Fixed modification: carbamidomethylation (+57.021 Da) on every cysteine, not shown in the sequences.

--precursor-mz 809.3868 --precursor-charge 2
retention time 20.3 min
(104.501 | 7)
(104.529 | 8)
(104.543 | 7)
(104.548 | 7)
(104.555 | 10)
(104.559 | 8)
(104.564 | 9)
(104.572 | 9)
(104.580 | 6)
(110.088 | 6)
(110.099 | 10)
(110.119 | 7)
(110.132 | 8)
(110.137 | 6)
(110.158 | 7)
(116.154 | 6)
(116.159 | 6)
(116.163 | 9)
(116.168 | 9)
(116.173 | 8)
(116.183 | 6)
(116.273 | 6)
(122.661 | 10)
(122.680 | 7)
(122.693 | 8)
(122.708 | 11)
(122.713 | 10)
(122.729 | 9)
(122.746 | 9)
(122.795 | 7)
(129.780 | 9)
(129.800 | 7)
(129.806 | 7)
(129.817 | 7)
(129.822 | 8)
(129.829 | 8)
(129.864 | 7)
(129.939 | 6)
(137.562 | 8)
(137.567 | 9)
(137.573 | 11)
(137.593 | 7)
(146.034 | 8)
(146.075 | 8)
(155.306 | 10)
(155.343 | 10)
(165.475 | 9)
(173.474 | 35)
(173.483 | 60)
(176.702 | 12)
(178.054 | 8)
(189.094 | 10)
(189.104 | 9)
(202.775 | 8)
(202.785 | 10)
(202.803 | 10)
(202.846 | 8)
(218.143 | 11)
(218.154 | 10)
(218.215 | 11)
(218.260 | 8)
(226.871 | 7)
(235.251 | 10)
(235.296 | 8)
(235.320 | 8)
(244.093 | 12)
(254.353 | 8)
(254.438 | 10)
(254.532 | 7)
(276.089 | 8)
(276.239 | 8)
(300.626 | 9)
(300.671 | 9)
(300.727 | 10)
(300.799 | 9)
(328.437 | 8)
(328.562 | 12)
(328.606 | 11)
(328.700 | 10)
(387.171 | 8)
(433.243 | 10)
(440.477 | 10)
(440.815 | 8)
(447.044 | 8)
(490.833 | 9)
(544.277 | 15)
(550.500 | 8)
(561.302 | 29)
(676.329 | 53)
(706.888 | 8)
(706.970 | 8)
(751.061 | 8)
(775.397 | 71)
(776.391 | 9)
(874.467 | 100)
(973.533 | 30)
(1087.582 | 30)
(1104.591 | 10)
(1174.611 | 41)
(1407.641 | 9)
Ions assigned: 433.243 y4; 561.302 y5; 676.329 y6; 775.397 y7; 874.467 y8; 973.533 y9; 1087.582 y10; 1174.611 y11; 544.277 y5-NH3
Best hit: AENESNVVVDQGQTK, probability 99%
Molecular formula: C65H108N20O28; Monoisotopic mass: 1616.7642 Da; Bonds covered: 8 of 14; Protein: UPF0324 membrane protein DVU_2133 (DVU_2133, Q72A64); Location: 2-16; Precursor neutral mass: 1616.759 Da; Order taken from the database: A1-E4, G12-K15

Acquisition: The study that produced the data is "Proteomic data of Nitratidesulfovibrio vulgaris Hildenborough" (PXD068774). The biological source of the sample is Nitratidesulfovibrio vulgaris str. Hildenborough. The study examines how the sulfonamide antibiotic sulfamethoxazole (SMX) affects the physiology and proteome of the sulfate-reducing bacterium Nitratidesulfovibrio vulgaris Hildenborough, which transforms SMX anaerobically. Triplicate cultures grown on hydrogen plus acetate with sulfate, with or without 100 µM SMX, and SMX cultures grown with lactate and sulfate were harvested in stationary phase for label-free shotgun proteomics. The sample: strain: Hildenborough DSM 644; material: whole cell pellet; treatment: no sulfamethoxazole; dose: 0 µM; medium: hydrogen, acetate, sulfate; time: day 31, late stationary phase; extract: tryptic digest of crude extract. Digestion enzyme: trypsin. Mass spectrometer: Orbitrap Fusion. Fragmentation method: HCD.